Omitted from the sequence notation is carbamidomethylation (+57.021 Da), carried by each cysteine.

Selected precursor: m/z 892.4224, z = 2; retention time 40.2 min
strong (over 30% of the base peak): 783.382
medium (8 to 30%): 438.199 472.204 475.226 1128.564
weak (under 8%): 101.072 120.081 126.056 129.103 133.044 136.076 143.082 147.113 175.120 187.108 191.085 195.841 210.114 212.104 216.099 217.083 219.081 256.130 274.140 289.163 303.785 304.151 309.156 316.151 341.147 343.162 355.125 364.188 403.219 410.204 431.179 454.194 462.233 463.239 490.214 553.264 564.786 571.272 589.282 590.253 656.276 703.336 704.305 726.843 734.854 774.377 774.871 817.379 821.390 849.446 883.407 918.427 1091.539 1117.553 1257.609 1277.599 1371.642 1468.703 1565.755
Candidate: SMPPNEPLTNIDGENR 99%
Modified residues: none; Formula: C73H118N22O28S; Theoretical neutral mass: 1782.8207 Da; Matched intensity: 69%; From protein: Multifunctional fusion protein (LOC116293545, A0A6P8HW32); Location: 22-37; Precursor neutral mass: 1782.830 Da; Peptide ends: one end was not made by the enzyme; Order not shown by the fragments: S1-M2, P7-L8, G13-E14
Interpreted peaks:
175.120: y1
191.085: a2
212.104: internal-PN
216.099: internal-TN
219.081: b2
289.163: y2
309.156: internal-PPN
341.147: internal-PNE
343.162: internal-NID
438.199: internal-PPNE
475.226: y4
564.786: y10++
590.253: y5
656.276: b6
703.336: y6
734.854: y13++
774.377: y14-H2O++
774.871: y14-NH3++
783.382: y14++
817.379: y7
883.407: parent-H2O++
918.427: y8
1128.564: y10
1257.609: y11
1371.642: y12
1468.703: y13
1565.755: y14

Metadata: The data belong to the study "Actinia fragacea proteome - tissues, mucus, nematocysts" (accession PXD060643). The sample under study is from Actinia fragacea. Proteolytic enzyme: trypsin. Spectra were acquired by HCD fragmentation; the instrument was Q Exactive HF.